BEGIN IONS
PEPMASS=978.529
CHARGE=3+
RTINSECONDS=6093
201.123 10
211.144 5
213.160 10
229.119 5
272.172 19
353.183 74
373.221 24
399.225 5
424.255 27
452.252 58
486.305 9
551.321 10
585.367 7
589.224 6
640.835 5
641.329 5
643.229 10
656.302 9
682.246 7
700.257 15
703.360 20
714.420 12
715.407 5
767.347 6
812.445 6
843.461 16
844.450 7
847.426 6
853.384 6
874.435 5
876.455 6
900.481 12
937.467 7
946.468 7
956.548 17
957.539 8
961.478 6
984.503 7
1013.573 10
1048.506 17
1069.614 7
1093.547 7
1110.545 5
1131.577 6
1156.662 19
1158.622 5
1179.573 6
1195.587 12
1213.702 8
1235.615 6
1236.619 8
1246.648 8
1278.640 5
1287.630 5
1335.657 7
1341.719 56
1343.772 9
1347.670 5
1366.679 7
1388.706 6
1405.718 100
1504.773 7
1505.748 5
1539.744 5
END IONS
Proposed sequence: VLE[Carbamidomethyl]TPQEIHTVSSEAVSLLEEVITPR - unlikely, 25%; else [Carbamidomethyl]-VLETPQEIHTVSSEAVSLLEEVITPR - unlikely, 10%
The peaks do not settle the modification site.
Precursor neutral mass: 2932.565 Da
Ions assigned, taking the likeliest candidate:
* 213.16 = b2
* 272.17 = y2
* 373.22 = y3
* 399.23 = b3
* 486.31 = y4
* 585.37 = y5
* 714.42 = y6
* 843.46 = y7
* 956.55 = y8
* 1156.66 = y10

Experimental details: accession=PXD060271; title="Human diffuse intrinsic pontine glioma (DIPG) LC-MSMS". Organism(s): Homo sapiens. The sample: material: cells; extract: anti-Flag immunoprecipitation. Protease used: trypsin. The measurements used Q Exactive HF as the mass spectrometer and HCD for fragmentation.